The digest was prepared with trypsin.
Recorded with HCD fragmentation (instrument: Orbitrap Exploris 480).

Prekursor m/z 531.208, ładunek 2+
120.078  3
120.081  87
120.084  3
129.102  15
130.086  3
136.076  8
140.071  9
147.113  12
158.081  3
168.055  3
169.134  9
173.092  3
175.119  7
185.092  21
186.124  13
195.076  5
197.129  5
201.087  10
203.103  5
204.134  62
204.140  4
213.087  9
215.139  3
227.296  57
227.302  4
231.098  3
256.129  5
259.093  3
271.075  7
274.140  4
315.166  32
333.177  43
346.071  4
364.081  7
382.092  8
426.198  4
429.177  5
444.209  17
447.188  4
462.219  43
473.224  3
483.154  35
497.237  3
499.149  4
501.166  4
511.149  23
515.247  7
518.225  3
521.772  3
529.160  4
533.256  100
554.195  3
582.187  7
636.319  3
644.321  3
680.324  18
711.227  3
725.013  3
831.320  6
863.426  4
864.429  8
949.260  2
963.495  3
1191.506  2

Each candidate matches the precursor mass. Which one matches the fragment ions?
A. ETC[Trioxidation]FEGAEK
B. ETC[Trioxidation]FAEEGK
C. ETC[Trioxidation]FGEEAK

B, that is, ETC[Trioxidation]FAEEGK.

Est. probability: 90%
Peak annotations: 120.081 is F immonium, 129.102 is y1-H2O, 130.086 is y1-NH3, 147.113 is y1, 173.092 is AE-CO internal, 186.124 is y2-H2O, 201.087 is AE internal, 203.103 is a2, 204.134 is y2, 213.087 is b2-H2O, 231.098 is b2, 259.093 is EE internal, 315.166 is y3-H2O, 333.177 is y3, 364.081 is b3-H2O, 382.092 is b3, 444.209 is y4-H2O, 462.219 is y4, 499.149 is C[Trioxidation]FAE internal, 501.166 is a4, 511.149 is b4-H2O, 515.247 is y5-H2O, 529.160 is b4, 533.256 is y5, 582.187 is b5-H2O, 680.324 is y6, 711.227 is b6-H2O, 831.320 is y7